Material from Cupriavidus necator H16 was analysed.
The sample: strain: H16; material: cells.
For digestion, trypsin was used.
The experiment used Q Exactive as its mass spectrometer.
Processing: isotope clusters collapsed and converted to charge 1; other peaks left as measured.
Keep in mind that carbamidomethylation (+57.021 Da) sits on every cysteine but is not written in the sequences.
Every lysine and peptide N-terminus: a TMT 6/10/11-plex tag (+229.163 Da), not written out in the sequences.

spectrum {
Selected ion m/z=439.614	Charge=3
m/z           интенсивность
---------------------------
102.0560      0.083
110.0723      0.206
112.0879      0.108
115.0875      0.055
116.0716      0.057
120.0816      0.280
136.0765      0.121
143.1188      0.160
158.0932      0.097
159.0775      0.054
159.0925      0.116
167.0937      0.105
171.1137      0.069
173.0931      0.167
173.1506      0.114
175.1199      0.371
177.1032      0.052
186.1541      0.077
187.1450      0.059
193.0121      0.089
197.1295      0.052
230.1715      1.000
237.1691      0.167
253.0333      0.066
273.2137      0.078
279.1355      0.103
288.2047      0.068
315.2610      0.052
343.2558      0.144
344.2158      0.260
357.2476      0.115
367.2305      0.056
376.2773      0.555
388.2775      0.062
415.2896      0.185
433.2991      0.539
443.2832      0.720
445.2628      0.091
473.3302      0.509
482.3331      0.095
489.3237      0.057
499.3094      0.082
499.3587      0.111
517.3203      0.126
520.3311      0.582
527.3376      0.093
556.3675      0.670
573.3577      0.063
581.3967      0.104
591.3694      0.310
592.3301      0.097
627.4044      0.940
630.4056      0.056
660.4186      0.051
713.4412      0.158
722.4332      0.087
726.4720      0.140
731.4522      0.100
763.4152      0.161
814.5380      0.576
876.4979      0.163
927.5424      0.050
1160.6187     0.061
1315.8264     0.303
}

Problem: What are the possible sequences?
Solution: NVIAVASGK, high

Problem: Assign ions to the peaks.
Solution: 230.1715 [whole tag] | 344.2158 [b1] | 376.2773 [y1] | 415.2896 [a2] | 433.2991 [y2] | 443.2832 [b2] | 520.3311 [y3] | 556.3675 [b3] | 573.3577 [y4-H2O] | 591.3694 [y4] | 627.4044 [b4] | 726.4720 [b5]

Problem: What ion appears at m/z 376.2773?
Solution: Ion y1 is the peak at m/z 376.2773: the last residue (K), charge 1+.

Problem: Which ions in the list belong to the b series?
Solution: b1, b2, b3, b4 and b5.